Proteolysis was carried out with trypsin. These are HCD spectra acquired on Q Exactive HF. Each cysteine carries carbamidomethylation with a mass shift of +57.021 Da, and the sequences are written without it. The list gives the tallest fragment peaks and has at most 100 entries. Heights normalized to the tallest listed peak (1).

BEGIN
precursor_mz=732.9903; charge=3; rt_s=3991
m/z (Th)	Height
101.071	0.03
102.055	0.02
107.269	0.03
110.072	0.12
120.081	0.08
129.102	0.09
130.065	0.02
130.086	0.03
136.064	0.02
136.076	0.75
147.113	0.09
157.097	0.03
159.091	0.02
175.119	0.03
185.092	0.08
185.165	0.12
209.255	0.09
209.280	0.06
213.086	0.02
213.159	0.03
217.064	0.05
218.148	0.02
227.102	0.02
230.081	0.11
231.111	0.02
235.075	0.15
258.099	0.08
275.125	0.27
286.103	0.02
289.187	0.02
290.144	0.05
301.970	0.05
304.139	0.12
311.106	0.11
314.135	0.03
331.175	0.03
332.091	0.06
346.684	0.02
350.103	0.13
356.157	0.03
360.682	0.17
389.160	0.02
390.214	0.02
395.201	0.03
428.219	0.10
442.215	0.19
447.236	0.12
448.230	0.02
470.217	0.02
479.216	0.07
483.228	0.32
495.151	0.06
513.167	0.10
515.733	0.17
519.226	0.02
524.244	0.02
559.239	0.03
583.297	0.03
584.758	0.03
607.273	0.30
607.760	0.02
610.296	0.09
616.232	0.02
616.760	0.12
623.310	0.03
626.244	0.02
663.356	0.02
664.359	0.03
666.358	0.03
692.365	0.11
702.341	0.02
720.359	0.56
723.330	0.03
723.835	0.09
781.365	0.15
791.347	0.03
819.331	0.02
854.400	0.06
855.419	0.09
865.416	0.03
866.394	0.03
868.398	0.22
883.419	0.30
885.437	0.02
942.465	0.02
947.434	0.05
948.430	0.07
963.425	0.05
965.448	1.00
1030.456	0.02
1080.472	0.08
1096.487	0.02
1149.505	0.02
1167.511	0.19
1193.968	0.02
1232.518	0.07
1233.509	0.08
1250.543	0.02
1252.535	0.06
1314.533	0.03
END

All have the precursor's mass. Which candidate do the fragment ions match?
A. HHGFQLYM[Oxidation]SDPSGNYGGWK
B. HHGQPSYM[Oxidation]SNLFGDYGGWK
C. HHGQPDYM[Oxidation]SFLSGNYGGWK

Answer: A, HHGFQLYM[Oxidation]SDPSGNYGGWK.

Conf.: 99%
Matched peaks:
y1 +K: 147.113
y3 +GW: 390.214
y4 +G: 447.236
y5 +Y: 610.296
y7 +GN: 781.365
y8 +S: 868.398
y9 +P: 965.448
y9(2+): 483.228
y10 +D: 1080.472
y11 +S: 1167.511
y12 +M[Oxidation]: 1314.533
b2 +HH: 275.125
b4 +GF: 479.216
b5 +Q: 607.273
b5(2+): 304.139
b6 +L: 720.359
b6(2+): 360.682
b7 +Y: 883.419
b7(2+): 442.215
b8 +M[Oxidation]: 1030.456
b8(2+): 515.733
b10 +SD: 1232.518
b10(2+): 616.760
y1-H2O: 129.102
y1-NH3: 130.086
y9-H2O: 947.434
y9-NH3: 948.430
y11-H2O: 1149.505
y12-CH4SO: 1250.543
b3-H2O: 314.135
b6-H2O: 702.341
b7-H2O: 865.416
b7-NH3: 866.394
b10-H2O(2+): 607.760
a6: 692.365
int. PS-CO: 157.097
int. PS: 185.092
int. DP: 213.086
int. M[Oxidation]S-H2O: 217.064
int. M[Oxidation]S: 235.075
int. YM[Oxidation]: 311.106
int. M[Oxidation]SD-H2O: 332.091
int. M[Oxidation]SD: 350.103
int. PSGN: 356.157
int. HGFQ: 470.217
int. YM[Oxidation]SD: 513.167
immonium Q: 101.071
immonium H: 110.072
immonium F: 120.081
immonium Y: 136.076
immonium W: 159.091